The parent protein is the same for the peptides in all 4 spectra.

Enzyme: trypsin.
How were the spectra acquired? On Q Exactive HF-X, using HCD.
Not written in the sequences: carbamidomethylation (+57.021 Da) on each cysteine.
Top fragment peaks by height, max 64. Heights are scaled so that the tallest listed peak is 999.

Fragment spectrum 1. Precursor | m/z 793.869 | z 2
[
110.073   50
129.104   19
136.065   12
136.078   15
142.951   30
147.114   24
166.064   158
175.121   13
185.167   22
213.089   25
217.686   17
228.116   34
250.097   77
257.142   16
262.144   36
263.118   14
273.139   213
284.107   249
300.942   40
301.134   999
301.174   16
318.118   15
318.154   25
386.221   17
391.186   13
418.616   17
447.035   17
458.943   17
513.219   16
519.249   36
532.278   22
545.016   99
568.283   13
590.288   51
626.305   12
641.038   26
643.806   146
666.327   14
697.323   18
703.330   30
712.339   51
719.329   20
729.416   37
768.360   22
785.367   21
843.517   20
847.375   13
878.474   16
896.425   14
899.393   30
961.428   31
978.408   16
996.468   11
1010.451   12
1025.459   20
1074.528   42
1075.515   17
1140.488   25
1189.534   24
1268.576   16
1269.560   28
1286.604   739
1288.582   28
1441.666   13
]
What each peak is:
mz,ion
110.07,Imm-H
129.10,y1-H2O
136.08,Imm-Y
147.11,y1
213.09,int(PD)
262.14,y2
273.14,a2
301.13,b2
391.19,y3
513.22,b4
519.25,y5
568.28,int(PDINQ)
590.29,y6
626.31,b5
643.81,y12++
697.32,int(PDINQE)
703.33,y13-H2O++
712.34,y13++
719.33,y7
785.37,precursor-NH3++
847.38,y8
961.43,y9
1074.53,y10
1189.53,y11
1268.58,y12-H2O
1269.56,y12-NH3
1286.60,y12
ID: YHPDINQEAGAEDK (almost certain)

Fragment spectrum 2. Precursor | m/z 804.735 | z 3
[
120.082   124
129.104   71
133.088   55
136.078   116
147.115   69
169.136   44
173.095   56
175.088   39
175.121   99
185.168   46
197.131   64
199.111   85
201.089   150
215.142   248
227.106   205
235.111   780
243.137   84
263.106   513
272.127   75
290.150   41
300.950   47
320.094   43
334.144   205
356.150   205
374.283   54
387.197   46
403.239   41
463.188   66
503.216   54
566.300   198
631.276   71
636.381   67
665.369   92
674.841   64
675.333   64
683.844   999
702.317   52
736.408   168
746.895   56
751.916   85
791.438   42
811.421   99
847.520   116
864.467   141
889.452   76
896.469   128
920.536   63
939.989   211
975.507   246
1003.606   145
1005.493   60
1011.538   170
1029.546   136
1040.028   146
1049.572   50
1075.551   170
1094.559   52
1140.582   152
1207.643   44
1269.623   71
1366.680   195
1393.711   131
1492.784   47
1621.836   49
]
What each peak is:
mz,ion
120.08,Imm-F
129.10,y1-H2O
147.12,y1
235.11,a2
263.11,b2
272.13,int(AEA)
334.14,b3
374.28,y3
463.19,b4
636.38,y5
746.90,y13++
811.42,y14++
896.47,y16++
920.54,y8
939.99,y17++
975.51,y18++
1040.03,y19++
1049.57,y9
1075.55,y20++
1393.71,y12
1492.78,y13
1621.84,y14
ID: DFAEASGIEVSEQEGNIFDKVK (almost certain)
Apparently also in the isolation window: EIPEEFQAVYLDR/2 at m/z 804.91, with y1 175.12, b2 243.14, y2 290.15, y3 403.24, y4 566.30, y5 665.37, y6 736.41, y7 864.47, y8 1011.54, y9 1140.58, y10 1269.62, y11 1366.68

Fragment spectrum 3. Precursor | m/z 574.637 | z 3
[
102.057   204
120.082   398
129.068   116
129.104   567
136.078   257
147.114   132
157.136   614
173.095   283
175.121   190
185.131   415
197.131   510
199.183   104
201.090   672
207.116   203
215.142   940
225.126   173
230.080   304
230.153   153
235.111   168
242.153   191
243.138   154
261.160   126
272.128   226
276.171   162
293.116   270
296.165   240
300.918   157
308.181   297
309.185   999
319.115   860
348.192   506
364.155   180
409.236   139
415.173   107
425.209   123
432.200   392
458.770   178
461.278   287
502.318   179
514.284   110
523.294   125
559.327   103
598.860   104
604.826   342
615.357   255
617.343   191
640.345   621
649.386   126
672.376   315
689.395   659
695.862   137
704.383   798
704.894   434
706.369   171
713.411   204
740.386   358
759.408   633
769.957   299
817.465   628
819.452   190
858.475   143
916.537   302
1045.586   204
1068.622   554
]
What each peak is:
mz,ion
102.06,a1
136.08,Imm-Y
175.12,y1
215.14,a2
225.13,b2-H2O
243.14,b2
272.13,int(AEA)
296.17,b3-H2O
364.16,int(EAY)
409.24,y7++
425.21,b4-H2O
458.77,y8++
502.32,y4
514.28,y9-H2O++
523.29,y9++
604.83,y10++
617.34,y5
640.35,y11++
695.86,y12-H2O++
704.38,y6
740.39,y13++
817.47,y7
916.54,y8
1045.59,y9
ID: EIAEAYEVLSDAQKR (almost certain)

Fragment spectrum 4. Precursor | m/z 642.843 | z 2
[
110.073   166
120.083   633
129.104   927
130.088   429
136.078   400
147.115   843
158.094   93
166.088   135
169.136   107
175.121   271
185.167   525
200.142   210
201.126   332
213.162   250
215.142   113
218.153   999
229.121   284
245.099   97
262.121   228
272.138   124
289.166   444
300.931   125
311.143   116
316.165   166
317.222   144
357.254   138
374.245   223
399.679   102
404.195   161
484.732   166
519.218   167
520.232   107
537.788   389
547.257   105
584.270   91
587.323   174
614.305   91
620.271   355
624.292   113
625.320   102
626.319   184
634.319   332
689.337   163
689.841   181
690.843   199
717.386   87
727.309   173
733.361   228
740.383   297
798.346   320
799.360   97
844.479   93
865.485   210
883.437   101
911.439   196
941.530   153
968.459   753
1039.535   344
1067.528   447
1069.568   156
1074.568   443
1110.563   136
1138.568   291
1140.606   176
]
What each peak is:
mz,ion
129.10,y1-H2O
130.09,y1-NH3
136.08,Imm-Y
147.12,y1
200.14,y2-H2O
201.13,y2-NH3
218.15,y2
272.14,b2
317.22,y3
374.25,y4
399.68,b6++
484.73,b8++
634.32,precursor-NH3++
727.31,b5
798.35,b6
883.44,a7
911.44,b7
968.46,b8
1039.54,a9
1067.53,b9
1110.56,y10-H2O
1138.57,b10
ID: RDYYEALGVAK (almost certain)

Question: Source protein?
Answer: Chaperone protein DnaJ (dnaJ, A0AAW9K179, Carnobacterium maltaromaticum).

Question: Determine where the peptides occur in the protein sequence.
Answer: RDYYEALGVAK (4-14), YHPDINQEAGAEDK (32-45), EIAEAYEVLSDAQKR (48-62), DFAEASGIEVSEQEGNIFDKVK (357-378).

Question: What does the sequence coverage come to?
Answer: 62/390 residues (16%).